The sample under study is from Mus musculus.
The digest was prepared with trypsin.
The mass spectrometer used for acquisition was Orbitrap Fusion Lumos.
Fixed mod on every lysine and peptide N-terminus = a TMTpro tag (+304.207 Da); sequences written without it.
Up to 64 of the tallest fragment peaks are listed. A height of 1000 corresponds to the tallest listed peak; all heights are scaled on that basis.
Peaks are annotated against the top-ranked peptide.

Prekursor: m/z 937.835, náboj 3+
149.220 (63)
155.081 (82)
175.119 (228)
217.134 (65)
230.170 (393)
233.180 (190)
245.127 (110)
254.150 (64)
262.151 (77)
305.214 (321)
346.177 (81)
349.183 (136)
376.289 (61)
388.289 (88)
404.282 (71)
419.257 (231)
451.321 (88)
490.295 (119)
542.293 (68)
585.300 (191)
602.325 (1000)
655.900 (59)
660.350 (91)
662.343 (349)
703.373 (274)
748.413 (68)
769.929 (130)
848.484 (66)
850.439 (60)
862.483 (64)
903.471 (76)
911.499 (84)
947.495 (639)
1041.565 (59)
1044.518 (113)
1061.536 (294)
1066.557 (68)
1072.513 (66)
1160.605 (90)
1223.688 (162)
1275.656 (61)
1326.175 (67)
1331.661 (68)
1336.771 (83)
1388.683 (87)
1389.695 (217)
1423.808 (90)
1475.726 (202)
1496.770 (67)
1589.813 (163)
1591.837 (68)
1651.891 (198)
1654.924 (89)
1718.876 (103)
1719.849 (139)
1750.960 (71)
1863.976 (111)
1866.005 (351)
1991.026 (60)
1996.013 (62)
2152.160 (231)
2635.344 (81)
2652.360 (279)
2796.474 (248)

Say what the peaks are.
175.119 is y1+ +R; 262.151 is y2+ +S; 349.183 is y3+ +S; 602.325 is y6+ +PGV; 703.373 is y7+ +T; 850.439 is y8+ +F; 947.495 is y9+ +P; 1061.536 is y10+ +N; 1160.605 is y11+ +V; 1331.661 is y13+ +GN; 1388.683 is y14+ +G; 1475.726 is y15+ +S; 419.257 is b1+ +N; 490.295 is b2+ +A; 662.343 is b4+ +GD; 1223.688 is b6+ +KE; 1336.771 is b7+ +I; 1423.808 is b8+ +S; 1651.891 is b11+ +GGN; 1750.960 is b12+ +V; 245.127 is y2-NH3+; 585.300 is y6-NH3+; 1044.518 is y10-NH3+; 155.081 is PG internal; 254.150 is PGV internal; 346.177 is PFT internal; 305.214 is whole tag

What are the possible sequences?
NAGDKEISGGNVNPFTPGVSSR
Est. probability: 0.99